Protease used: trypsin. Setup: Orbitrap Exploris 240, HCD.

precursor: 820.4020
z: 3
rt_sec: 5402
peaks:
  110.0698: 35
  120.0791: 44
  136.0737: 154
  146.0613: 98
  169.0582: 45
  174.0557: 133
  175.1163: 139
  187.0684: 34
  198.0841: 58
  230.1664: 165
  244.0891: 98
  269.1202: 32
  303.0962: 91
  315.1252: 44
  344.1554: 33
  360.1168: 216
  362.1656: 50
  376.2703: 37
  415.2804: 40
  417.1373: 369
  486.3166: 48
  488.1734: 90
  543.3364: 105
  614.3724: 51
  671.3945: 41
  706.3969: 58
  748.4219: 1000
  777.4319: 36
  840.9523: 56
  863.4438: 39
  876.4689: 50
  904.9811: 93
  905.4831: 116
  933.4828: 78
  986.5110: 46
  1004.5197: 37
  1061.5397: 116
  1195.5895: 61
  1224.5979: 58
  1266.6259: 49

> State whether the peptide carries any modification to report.
Yes. The peptide carries the following: acetylation on the N-terminus and a TMT 6/10/11-plex tag on K10.

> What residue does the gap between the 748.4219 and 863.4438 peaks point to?
The interval measures 115.0219 and matches aspartate (D), residue mass 115.0269.

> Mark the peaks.
y1 = 175.1163 | y6 = 748.4219 | y7 = 863.4438 | y11 = 1195.5895 | y12 = 1266.6259 | y14²⁺ = 840.9523 | y15²⁺ = 876.4689 | y16²⁺ = 904.9811 | y17²⁺ = 986.5110 | b1 = 174.0557 | b2 = 303.0962 | b3 = 360.1168 | b4 = 417.1373 | b5 = 488.1734 | a1 = 146.0613 | int. EG-H2O = 169.0582 | int. EG = 187.0684 | int. EGG = 244.0891 | int. EGGA = 315.1252 | int. PYT-H2O = 344.1554 | int. PYT = 362.1656 | int. GK[TMT6plex] = 415.2804 | int. AGK[TMT6plex] = 486.3166 | int. GAGK[TMT6plex] = 543.3364 | imm F = 120.0791 | imm Y = 136.0737 | intact tag = 230.1664 | y16²⁺ M+1 = 905.4831

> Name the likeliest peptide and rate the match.
[Acetyl]-MEGGAYGAGK[TMT6plex]AGGAFDPYTLVR
Certainty: near certain
Next best: nothing close

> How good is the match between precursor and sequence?
Using the theoretical m/z of 820.4124, one obtains an error of -12.7 ppm.

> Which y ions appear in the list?
y1, y6, y7, y11, y12, y14, y15, y16 and y17.

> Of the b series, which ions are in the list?
b1, b2, b3, b4 and b5.

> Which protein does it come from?
Synaptogyrin-1 (Syngr1, O55100), residues 1 to 22.